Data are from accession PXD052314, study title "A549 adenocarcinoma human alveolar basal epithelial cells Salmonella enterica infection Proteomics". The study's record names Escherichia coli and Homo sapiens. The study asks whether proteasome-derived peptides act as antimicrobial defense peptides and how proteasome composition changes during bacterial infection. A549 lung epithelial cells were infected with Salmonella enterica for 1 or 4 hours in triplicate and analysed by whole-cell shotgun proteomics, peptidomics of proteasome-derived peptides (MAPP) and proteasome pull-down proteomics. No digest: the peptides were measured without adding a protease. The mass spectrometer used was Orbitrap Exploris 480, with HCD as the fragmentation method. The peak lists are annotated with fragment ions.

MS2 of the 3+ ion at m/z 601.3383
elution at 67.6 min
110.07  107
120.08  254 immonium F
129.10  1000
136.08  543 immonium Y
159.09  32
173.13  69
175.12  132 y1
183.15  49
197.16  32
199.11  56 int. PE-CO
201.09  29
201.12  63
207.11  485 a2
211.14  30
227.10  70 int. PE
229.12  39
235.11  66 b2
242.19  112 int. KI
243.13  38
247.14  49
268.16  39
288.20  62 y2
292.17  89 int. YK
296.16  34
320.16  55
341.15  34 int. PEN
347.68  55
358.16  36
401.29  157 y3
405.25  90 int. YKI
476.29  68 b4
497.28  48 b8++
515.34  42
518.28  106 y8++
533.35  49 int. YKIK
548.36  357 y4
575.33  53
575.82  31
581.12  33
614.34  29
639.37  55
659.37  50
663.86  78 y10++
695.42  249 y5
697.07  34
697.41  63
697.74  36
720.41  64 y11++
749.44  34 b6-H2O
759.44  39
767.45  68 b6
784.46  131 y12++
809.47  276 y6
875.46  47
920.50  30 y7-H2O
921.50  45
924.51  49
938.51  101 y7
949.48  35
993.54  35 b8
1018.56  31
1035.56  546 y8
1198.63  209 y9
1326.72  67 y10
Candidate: AYKIKYPENFFLLR [high]
Modifications: none
Theoretical neutral mass: 1800.9927 Da
Precursor mass error: +0.2 ppm
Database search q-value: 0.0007
Order not fixed by the main ion series: A1-Y2